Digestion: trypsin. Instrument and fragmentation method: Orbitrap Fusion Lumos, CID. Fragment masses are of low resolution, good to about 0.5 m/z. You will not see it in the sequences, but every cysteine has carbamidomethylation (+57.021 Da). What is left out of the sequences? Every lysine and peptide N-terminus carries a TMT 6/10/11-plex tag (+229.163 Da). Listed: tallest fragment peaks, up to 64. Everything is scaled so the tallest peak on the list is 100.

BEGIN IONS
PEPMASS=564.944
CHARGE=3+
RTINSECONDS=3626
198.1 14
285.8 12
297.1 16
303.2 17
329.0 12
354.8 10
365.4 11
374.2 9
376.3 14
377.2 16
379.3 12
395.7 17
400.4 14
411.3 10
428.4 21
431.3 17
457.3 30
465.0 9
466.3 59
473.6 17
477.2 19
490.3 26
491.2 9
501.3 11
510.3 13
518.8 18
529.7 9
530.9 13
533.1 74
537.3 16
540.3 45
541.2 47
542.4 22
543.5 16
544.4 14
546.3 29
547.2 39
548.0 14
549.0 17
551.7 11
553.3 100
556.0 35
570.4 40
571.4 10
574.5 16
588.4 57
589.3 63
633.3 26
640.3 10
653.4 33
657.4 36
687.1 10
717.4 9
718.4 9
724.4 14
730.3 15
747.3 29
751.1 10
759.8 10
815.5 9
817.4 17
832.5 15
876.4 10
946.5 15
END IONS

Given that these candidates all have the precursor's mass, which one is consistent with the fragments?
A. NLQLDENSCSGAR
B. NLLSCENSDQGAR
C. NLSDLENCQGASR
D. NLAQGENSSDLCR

Choice B (NLLSCENSDQGAR). Matched b and y ions stand at 4 for A, 13 for B, 2 for C and 3 for D.

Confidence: 99%
Fragment annotation: 303.2: y3 | 374.2: y7 2+ | 431.3: y4 | 457.3: b2 | 518.8: y9 2+ | 530.9: b7 2+ | 546.3: y5 | 553.3: y10-H2O 2+ or b3-NH3 | 570.4: b3 | 571.4: b3 13C | 574.5: b8 2+ | 633.3: y6 | 657.4: b4 | 724.4: b11 2+ | 747.3: y7 | 817.4: b5 | 876.4: y8 | 946.5: b6